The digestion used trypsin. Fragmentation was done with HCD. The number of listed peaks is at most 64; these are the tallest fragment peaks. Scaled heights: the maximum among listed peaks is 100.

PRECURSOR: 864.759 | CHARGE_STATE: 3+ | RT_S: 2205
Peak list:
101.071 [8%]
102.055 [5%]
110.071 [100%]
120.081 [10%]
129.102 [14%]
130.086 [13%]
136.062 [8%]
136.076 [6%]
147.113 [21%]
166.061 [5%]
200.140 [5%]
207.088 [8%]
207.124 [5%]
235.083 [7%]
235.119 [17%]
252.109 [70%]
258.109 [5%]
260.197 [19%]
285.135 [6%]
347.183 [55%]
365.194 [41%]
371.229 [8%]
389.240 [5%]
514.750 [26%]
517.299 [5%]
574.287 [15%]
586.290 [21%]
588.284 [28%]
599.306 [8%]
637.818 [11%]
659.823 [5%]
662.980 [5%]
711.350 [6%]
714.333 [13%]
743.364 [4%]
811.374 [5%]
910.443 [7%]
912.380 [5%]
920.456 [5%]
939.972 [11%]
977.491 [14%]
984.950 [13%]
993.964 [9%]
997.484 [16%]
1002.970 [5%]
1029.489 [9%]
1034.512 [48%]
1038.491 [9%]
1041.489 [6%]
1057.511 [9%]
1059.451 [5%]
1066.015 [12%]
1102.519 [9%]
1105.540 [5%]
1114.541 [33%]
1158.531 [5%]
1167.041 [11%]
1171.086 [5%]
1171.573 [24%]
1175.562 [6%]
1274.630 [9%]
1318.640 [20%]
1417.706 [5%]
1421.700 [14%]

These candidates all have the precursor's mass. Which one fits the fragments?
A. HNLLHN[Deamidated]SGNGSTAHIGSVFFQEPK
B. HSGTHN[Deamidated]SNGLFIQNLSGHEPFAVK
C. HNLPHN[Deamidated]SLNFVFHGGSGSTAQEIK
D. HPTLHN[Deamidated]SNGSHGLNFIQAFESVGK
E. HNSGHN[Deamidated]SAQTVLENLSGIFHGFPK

C, which is HNLPHN[Deamidated]SLNFVFHGGSGSTAQEIK.

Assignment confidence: 0.99
Peak labels:
mz,ion
110.071,immonium H
252.109,b2
347.183,b3-H2O
1034.512,y11
365.194,b3
1114.541,y21++
588.284,b10++
514.750,b9++
1171.573,y12
147.113,y1
586.290,y12++
1318.640,y13
260.197,y2
235.119,internal-PH
997.484,y19++
129.102,y1-H2O
1421.700,b12
977.491,y10
130.086,y1-NH3
714.333,b6
1066.015,y20++
939.972,y18++
1167.041,b22++
637.818,b11++
120.081,immonium F
1274.630,b11
1102.519,b21++
1038.491,b20++
1029.489,b20-H2O++
993.964,b19-H2O++
1057.511,y20-NH3++
101.071,immonium Q
599.306,b5
371.229,y3-H2O
235.083,b2-NH3
1175.562,b10
711.350,b12++
285.135,internal-FH
1105.540,y21-H2O++
1171.086,y22++
517.299,y4
659.823,y13++
1002.970,b19++
389.240,y3
1158.531,b10-NH3
258.109,internal-QE
102.055,immonium E
207.124,internal-PH-CO
1417.706,y14
743.364,y21+++